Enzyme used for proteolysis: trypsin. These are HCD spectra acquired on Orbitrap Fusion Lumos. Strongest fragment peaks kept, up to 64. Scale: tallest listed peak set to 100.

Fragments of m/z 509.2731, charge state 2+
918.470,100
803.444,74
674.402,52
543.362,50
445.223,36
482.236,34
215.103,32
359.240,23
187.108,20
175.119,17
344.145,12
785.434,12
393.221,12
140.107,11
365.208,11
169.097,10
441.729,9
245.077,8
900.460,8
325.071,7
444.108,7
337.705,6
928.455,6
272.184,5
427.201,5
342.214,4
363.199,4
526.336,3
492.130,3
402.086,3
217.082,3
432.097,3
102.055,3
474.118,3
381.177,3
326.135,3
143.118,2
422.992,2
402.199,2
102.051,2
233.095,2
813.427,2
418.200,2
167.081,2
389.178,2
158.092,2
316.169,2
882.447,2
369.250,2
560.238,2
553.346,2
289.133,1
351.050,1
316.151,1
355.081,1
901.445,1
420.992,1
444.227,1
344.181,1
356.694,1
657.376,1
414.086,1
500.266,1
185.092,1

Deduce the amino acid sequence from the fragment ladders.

Converting the precursor at m/z 509.2731 (2+) to neutral mass gives 1016.532 Da.

Starting from water plus a proton (19.018), the y series reads from the C-terminus:
y1 175.119: +156.101 = R
y? 359.240: +184.121 = a gap that may be A + L/I (this step gives no order)
y? 543.362: +184.122 = a gap that may be A + L/I (this step gives no order)
y? 674.402: +131.040 = M
y? 803.444: +129.042 = E
y? 918.470: +115.026 = D
Last y ion to MH+: 99.07 = V

b ladder from the N-terminus, baseline proton = 1.007:
b2 215.103: +214.096 = a gap that may be D + V (this step gives no order)
b3 344.145: +129.042 = E

From these steps alone: VDEM{184.122}{184.121}R.

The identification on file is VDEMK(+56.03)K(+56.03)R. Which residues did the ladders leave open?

- K(+56.03): calculated 184.121, observed 184.122
- K(+56.03): calculated 184.121, observed 184.121
Total: 1016.532 Da calculated, 1016.532 Da from the precursor.

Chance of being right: 90%
Assignments:
m/z 102.055: immonium E
m/z 158.092: y1-NH3
m/z 175.119: y1
m/z 187.108: a2
m/z 215.103: b2
m/z 217.082: internal DE-CO
m/z 245.077: internal DE
m/z 316.151: a3
m/z 316.169: internal MK(+56.03)
m/z 326.135: b3-H2O
m/z 337.705: y4^2+
m/z 342.214: y2-NH3
m/z 344.145: b3
m/z 359.240: y2
m/z 369.250: internal K(+56.03)K(+56.03)
m/z 393.221: y5-H2O^2+
m/z 500.266: prec-H2O^2+
m/z 526.336: y3-NH3
m/z 543.362: y3
m/z 560.238: internal DEMK(+56.03)
m/z 657.376: y4-NH3
m/z 674.402: y4
m/z 785.434: y5-H2O
m/z 803.444: y5
m/z 900.460: y6-H2O
m/z 901.445: y6-NH3
m/z 918.470: y6